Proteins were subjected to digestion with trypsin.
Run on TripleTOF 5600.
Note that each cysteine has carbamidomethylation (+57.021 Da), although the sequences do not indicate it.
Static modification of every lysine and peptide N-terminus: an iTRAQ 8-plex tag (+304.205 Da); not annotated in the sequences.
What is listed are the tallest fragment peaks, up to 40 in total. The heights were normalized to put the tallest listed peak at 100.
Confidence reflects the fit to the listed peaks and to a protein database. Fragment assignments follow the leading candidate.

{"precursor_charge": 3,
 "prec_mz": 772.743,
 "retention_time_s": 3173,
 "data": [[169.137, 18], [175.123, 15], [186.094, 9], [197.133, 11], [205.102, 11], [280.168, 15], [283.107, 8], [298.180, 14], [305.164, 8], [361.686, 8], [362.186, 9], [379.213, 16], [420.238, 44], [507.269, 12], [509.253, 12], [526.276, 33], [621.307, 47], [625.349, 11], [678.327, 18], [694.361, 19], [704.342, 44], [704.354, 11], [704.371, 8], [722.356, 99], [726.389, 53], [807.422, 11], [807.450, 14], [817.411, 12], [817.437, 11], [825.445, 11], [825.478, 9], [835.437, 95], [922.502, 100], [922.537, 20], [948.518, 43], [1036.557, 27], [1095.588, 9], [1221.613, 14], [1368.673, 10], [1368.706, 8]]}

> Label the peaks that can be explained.
305.164 = y2-NH3 | 362.186 = y3-NH3 | 379.213 = y3 | 420.238 = b1 | 507.269 = b2 | 509.253 = y4-NH3 | 526.276 = y4 | 621.307 = b3 | 625.349 = y5 | 694.361 = a4 | 704.354 = b4-H2O | 722.356 = b4 | 726.389 = y6 | 807.450 = y7-H2O | 817.437 = b5-H2O | 825.478 = y7 | 835.437 = b5 | 922.502 = y8 | 948.518 = b6 | 1036.557 = y9 | 1095.588 = b7 | 1221.613 = y11 | 1368.706 = y12

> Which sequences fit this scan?
DSNTLLFGQNPVTVFGFR
Posterior probability: 0.99

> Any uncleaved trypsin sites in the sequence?
Count: 0.

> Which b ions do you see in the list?
b1, b2, b3, b4, b5, b6 and b7.

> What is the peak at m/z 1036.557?
Ion y9 is the peak at m/z 1036.557: the last 9 residues (NPVTVFGFR), charge 1+.

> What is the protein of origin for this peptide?
Glyceraldehyde-3-phosphate dehydrogenase (Ahy_A10g050542, A0A445B9L1), residues 67 to 84; it is shared, with other genes numbering 1.